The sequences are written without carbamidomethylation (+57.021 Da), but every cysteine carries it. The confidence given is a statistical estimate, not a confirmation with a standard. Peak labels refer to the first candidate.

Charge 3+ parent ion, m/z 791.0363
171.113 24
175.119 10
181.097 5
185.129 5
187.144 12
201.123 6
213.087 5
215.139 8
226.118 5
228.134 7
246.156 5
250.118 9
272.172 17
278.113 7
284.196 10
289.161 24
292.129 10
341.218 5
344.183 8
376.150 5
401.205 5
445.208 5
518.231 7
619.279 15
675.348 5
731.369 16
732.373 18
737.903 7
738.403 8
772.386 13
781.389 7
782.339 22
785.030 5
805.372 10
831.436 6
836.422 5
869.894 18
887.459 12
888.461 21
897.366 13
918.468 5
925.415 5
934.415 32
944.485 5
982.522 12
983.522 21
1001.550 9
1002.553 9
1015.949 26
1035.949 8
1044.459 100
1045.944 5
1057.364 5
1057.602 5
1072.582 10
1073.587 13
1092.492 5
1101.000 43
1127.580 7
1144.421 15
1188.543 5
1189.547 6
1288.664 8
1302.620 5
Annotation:
- 175.12: y1+
- 289.16: y2+
- 518.23: y4+
- 619.28: y5+
- 782.34: y6+
- 897.37: y7+
- 805.37: y13++
- 869.89: y14++
- 934.42: y15++
- 1015.95: y16++
- 1044.46: y17++
- 1101.00: y18++
- 171.11: b2+
- 284.20: b3+
- 341.22: b4+
- 918.47: b8+
- 925.42: y15-H2O++
- 1035.95: y17-NH3++
- 1092.49: y18-NH3++
- 785.03: precursor-H2O+++
Possible identities:
* GILGYEERPLVSCDYTNDNR, probability 99%
Modified residues: only the fixed ones | Formula: C100H155N29O36S | Monoisotopic mass: 2370.0910 Da | Mass error: -1.7 ppm | Share of listed intensity explained: 50% | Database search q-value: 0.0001 | Observed mass: 2370.087 Da

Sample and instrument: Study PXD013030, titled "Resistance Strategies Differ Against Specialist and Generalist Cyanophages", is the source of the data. Experimental condition: organism: Synechococcus; treatment: cyanophage infection. The digest was prepared with trypsin. Instrument: Q Exactive (fragmentation by HCD).